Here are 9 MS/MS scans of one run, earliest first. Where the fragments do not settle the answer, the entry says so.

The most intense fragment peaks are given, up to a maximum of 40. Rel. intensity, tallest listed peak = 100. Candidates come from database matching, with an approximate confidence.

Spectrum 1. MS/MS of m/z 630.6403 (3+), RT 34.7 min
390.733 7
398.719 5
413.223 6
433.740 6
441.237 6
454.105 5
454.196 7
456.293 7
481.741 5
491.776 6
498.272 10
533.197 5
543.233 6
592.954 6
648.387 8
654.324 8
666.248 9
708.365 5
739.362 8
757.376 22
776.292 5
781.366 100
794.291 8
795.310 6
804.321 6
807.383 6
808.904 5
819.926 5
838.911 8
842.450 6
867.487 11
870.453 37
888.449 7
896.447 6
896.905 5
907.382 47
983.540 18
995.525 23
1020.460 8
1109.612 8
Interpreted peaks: y7(2+) (454.196), y4-NH3 (533.197), b6-H2O (739.362), b6 (757.376), y6-H2O (776.292), y6 (794.291), b7 (870.453), y7 (907.382), b8 (983.540), y8 (1020.460)
Proposed peptide: KLEEEQIILEDQN[Deamidated]C[Carbamidomethyl]K, 70%; alternatively KLEEEQIILEDQ[Deamidated]NC[Carbamidomethyl]K, 15%; alternatively something else, 15%
The fragments leave the site open.
Observed mass: 1888.899 Da

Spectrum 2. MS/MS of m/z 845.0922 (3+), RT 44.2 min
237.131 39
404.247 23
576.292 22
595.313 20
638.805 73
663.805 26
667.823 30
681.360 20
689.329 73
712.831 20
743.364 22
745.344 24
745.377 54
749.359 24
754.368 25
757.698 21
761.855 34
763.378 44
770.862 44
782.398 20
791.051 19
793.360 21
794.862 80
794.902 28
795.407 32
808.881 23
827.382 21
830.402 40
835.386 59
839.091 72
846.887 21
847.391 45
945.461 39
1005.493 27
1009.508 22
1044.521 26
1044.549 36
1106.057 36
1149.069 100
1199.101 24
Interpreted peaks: b2 (237.131), y4 (404.247), b6 (595.313), y7 (743.364), b13(2+) (745.377), y14-NH3(2+) (754.368), b7-H2O (763.378), b14(2+) (794.902), b14(2+) iso1 (795.407), y8-NH3 (827.382), precursor-H2O(3+) (839.091), y9 (945.461), y18(2+) (1005.493), b9 (1009.508), y10 (1044.521), y21(2+) (1149.069)
Proposed peptide: HVSSLAWLDEHTLVTTSHDASVK, 90%
Error: -2.4 ppm | Bond coverage: 8 of 22 | Observed mass: 2532.255 Da | Stretches of unproven order: H1-V2, S3-L5, W7-D9, E10-L13, S17-D19, A20-K23

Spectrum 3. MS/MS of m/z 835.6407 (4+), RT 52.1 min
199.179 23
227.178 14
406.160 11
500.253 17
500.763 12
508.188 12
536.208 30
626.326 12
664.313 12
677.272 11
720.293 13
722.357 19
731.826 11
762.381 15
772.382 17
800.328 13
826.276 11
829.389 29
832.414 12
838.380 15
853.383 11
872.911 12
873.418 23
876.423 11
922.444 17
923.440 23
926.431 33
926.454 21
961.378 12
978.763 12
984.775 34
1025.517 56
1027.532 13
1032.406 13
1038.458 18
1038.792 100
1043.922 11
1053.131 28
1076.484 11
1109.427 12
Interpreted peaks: a2 (199.179), b2 (227.178), y5 (626.326), y6-H2O (722.357), y14(2+) (829.389), y15(2+) (872.911), y15(2+) iso1 (873.418), y16(2+) (922.444), y7 (926.454), y8 (1025.517), y27(3+) (1038.458)
Proposed peptide: LIYPTHYTGDDGYVSDTETSVVWNNEHVK, 90%
Error: -0.9 ppm | Bond coverage: 7 of 28 | Observed mass: 3338.534 Da | Stretches of unproven order: Y3-Y13, D16-V21, W23-N24, N25-K29

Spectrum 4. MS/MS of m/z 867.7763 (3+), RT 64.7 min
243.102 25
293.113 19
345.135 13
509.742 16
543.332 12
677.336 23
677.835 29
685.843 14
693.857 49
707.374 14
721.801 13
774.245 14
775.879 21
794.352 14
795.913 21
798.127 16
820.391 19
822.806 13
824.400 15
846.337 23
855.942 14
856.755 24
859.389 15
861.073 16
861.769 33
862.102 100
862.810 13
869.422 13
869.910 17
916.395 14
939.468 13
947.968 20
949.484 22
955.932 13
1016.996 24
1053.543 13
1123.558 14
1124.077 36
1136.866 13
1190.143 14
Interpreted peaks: b2 (243.102), b13(2+) (693.857), b6 (707.374), y14(2+) (820.391), precursor-H2O(3+) (861.769), precursor-NH3(3+) (862.102), b17(2+) (939.468), y17(2+) (947.968), y20(2+) (1123.558)
Proposed peptide: QNLTLHPASSSLHYSLQLFEGMK, 60%; alternatively something else, 40%
Observed mass: 2600.307 Da

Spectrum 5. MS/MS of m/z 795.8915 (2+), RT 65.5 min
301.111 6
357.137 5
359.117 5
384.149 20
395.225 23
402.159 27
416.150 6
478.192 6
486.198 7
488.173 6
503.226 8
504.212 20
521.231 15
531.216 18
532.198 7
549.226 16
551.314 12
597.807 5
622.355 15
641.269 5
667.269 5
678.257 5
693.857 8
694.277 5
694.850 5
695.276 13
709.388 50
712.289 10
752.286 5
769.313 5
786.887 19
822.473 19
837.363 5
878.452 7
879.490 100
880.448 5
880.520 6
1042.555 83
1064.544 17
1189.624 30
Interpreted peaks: b3 (301.111), b4-H2O (384.149), y3 (395.225), b4 (402.159), internal N[Deamidated]NTF (478.192), a5 (521.231), b5-H2O (531.216), b5-NH3 (532.198), b5 (549.226), y5 (551.314), y6 (622.355), y13-H2O(2+) (693.857), b6-H2O (694.277), b6-NH3 (695.276), y7 (709.388), b6 (712.289), b7-NH3 (752.286), b7 (769.313), precursor-H2O(2+) (786.887), y8 (822.473), y9 (879.490), y10 (1042.555), y11 (1189.624)
Proposed peptide: AN[Deamidated]NTFYGLSAGVFTK, 65%; alternatively ANN[Deamidated]TFYGLSAGVFTK, 35%
The fragments leave the site open.
Observed mass: 1589.768 Da

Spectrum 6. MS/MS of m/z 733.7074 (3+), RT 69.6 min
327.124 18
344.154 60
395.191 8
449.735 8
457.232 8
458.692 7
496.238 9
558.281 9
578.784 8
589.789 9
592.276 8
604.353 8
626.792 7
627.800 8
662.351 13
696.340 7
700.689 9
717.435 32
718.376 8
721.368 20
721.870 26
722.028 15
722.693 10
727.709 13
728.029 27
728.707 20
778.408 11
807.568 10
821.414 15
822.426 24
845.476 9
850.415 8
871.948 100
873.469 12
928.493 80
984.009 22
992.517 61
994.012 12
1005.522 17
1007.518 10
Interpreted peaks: b3-NH3 (327.124), b3 (344.154), b4 (457.232), b5 (558.281), y5 (604.353), y6 (717.435), y12(2+) (721.368), y12(2+) iso1 (721.870), precursor-H2O(3+) (727.709), precursor-NH3(3+) (728.029), y14(2+) (821.414), y7 (845.476), y15(2+) (871.948), y16(2+) (928.493), y17-NH3(2+) (984.009), y17(2+) (992.517), y8 (1005.522)
Proposed peptide: TNQLTSIHADLC[Carbamidomethyl]QLC[Carbamidomethyl]LLAK, 99%
Error: -8.4 ppm | Bond coverage: 9 of 18 | Observed mass: 2198.100 Da | Stretches of unproven order: T1-N2, S6-I7, H8-L11, C15-K19

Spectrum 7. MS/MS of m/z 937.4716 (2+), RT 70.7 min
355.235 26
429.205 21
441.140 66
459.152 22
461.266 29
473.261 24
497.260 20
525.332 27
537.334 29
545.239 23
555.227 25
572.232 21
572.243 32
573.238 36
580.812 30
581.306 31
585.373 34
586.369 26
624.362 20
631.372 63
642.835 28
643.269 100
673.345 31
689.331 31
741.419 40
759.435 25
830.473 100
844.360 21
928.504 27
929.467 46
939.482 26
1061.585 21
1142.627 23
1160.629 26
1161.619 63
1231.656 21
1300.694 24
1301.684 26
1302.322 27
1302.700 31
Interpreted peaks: internal TQAQ (429.205), b4-H2O (441.140), b4 (459.152), y4 (461.266), b5 (572.243), y11(2+) (580.812), y6 (631.372), y13-H2O(2+) (642.835), b6 (643.269), y7-H2O (741.419), y7 (759.435), y8 (830.473), y11-H2O (1142.627), y11 (1160.629), y12 (1231.656), y13 (1302.700)
Proposed peptide: C[Pyro-carbamidomethyl]LDSIAATTQAQGLTNVK, 35%; alternatively something else, 65%
Observed mass: 1872.929 Da

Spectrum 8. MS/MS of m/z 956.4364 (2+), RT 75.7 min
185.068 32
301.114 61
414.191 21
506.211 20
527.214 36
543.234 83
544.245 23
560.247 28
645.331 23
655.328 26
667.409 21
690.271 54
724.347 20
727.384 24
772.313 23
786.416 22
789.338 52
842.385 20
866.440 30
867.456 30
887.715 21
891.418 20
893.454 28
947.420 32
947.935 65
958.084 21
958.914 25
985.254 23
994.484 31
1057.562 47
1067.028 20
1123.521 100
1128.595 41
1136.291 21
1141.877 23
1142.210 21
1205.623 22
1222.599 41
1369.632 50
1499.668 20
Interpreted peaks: b3 (301.114), b4 (414.191), b5 (543.234), b6 (690.271), b7-NH3 (772.313), b7 (789.338), precursor-H2O(2+) (947.420), precursor-NH3(2+) (947.935), y8 (994.484), y9 (1123.521), y10 (1222.599), y11 (1369.632)
Proposed peptide: NDALEM[Oxidation]VEETTW[Dioxidation]QGLK, 35%; alternatively something else, 65%
Observed mass: 1910.858 Da

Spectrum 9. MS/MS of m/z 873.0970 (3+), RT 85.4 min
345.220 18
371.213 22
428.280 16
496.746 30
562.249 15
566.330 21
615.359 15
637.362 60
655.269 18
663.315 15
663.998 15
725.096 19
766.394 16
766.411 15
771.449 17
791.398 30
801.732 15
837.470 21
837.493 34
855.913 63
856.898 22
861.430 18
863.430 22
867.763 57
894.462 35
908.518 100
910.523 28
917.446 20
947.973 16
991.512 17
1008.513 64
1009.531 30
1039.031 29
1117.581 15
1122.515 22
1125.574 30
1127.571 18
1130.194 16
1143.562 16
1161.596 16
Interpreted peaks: y5 (637.362), y6 (766.411), b8 (791.398), y7 (894.462), y8 (1008.513), b11-H2O (1122.515), y10-NH3 (1161.596)
Proposed peptide: SYGAGELLDFSLADAVNQEFLTTR, 60%; alternatively something else, 40%
Observed mass: 2616.269 Da

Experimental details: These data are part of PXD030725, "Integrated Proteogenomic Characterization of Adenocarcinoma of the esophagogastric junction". The sample derives from Homo sapiens. Recorded for this sample: material: esophagogastric junction tissue. The sample was digested using trypsin. Instrument = autoflex.